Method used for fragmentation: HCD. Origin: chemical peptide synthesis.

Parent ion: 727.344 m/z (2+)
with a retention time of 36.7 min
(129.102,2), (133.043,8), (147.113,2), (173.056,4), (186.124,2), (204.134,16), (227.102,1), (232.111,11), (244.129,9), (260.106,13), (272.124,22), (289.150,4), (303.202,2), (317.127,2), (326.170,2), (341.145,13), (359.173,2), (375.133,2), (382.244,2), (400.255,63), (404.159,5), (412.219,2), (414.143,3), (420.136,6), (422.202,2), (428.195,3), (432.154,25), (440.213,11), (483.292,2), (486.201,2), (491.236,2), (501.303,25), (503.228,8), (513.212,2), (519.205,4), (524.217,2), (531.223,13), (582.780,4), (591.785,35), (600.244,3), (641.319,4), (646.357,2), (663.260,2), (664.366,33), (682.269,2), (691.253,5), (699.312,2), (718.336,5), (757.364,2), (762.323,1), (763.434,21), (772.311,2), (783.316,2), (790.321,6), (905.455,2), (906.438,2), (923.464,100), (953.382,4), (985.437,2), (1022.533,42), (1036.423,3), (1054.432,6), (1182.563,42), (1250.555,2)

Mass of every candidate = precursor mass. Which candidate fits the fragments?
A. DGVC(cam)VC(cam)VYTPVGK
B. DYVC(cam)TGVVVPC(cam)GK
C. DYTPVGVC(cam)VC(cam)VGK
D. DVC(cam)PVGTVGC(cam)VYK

DGVC(cam)VC(cam)VYTPVGK (A). Series b and y, matched ions: 21 for A, 3 for B, 4 for C and 2 for D.

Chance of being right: 99%
Fragment ions:
147.113	y1 +K
204.134	y2 +G
303.202	y3 +V
400.255	y4 +P
501.303	y5 +T
664.366	y6 +Y
763.434	y7 +V
923.464	y8 +C(cam)
1022.533	y9 +V
1182.563	y10 +C(cam)
591.785	y10(2+)
641.319	y11(2+) +V
173.056	b2 +DG
272.124	b3 +V
432.154	b4 +C(cam)
531.223	b5 +V
691.253	b6 +C(cam)
790.321	b7 +V
953.382	b8 +Y
1054.432	b9 +T
1250.555	b11 +PV
129.102	y1-H2O
186.124	y2-H2O
382.244	y4-H2O
483.292	y5-H2O
646.357	y6-H2O
905.455	y8-H2O
906.438	y8-NH3
582.780	y10-H2O(2+)
414.143	b4-H2O
513.212	b5-H2O
772.311	b7-H2O
1036.423	b9-H2O
244.129	a3
404.159	a4
503.228	a5
663.260	a6
762.323	a7
718.336	parent-H2O(2+)
232.111	internal VC(cam)-CO
260.106	internal VC(cam)
317.127	internal GVC(cam)
359.173	internal VC(cam)V
420.136	internal C(cam)VC(cam)
519.205	internal VC(cam)VC(cam)
524.217	internal C(cam)VYT
133.043	Imm-C(cam)